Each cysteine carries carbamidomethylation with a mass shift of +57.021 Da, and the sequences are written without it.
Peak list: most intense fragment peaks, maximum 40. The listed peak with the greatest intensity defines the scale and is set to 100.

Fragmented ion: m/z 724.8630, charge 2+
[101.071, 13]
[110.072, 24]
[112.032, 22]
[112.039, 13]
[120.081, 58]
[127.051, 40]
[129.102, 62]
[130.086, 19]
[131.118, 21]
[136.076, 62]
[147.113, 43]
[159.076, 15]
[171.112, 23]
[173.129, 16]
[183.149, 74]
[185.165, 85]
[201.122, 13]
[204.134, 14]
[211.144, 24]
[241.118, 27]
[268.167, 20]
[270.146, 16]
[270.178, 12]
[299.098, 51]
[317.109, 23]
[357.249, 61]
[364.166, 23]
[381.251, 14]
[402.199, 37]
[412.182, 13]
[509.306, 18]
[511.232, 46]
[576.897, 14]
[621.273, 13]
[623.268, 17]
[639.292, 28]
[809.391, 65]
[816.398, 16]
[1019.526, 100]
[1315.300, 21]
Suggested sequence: N(deam)GSGLPIGIQFCGK, probability 98%
Molecular formula: C63H101N17O20S
Cleavages seen: 8 of 13
Stretches of unproven order: N1-G4, P6-I7, G8-I9
Fragment assignments: 101.07 [imm(Q)] | 120.08 [imm(F)] | 129.10 [y1-H2O] | 130.09 [y1-NH3] | 147.11 [y1] | 204.13 [y2] | 268.17 [int GLP] | 299.10 [b4-H2O] | 317.11 [b4] | 364.17 [y3] | 381.25 [int GLPI] | 412.18 [b5-H2O] | 509.31 [int PIGIQ] | 511.23 [y4] | 639.29 [y5] | 809.39 [y7] | 1019.53 [y9]

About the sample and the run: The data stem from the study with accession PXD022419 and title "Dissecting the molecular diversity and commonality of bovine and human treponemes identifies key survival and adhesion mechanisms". The peptides come from proteins digested with trypsin. The peptides were measured on Q Exactive.